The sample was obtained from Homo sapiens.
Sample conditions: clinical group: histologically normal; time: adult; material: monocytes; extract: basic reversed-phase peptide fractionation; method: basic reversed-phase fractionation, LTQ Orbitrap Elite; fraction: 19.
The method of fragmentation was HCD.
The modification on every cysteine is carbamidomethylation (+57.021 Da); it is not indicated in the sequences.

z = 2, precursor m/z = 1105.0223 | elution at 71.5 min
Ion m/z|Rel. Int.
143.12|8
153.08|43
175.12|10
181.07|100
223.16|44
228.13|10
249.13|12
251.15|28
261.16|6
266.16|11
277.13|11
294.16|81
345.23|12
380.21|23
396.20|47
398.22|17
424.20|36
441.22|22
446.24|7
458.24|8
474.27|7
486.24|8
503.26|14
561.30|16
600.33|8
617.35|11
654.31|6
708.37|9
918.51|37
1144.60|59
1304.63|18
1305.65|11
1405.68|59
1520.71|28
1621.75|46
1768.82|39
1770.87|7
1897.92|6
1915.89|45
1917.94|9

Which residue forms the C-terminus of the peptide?
Arginine, i.e. R.

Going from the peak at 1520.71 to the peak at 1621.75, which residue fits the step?
The gap amounts to 101.04; the matching residue is threonine (T) at residue mass 101.05.

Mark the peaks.
175.12 (y1), 345.23 (y3), 474.27 (y4), 561.30 (y5), 708.37 (y6), 918.51 (y8), 1144.60 (y10), 1304.63 (y11), 1405.68 (y12), 1520.71 (y13), 1621.75 (y14), 1768.82 (y15), 1915.89 (y16), 181.07 (b1), 294.16 (b2), 441.22 (b3), 153.08 (a1), 266.16 (a2), 261.16 (internal IF)

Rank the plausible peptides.
[+43.0058]-HIFFTDTCPEPLFSELGR
Certainty: 0.99
Other possibilities: nothing close

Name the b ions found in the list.
b1, b2 and b3.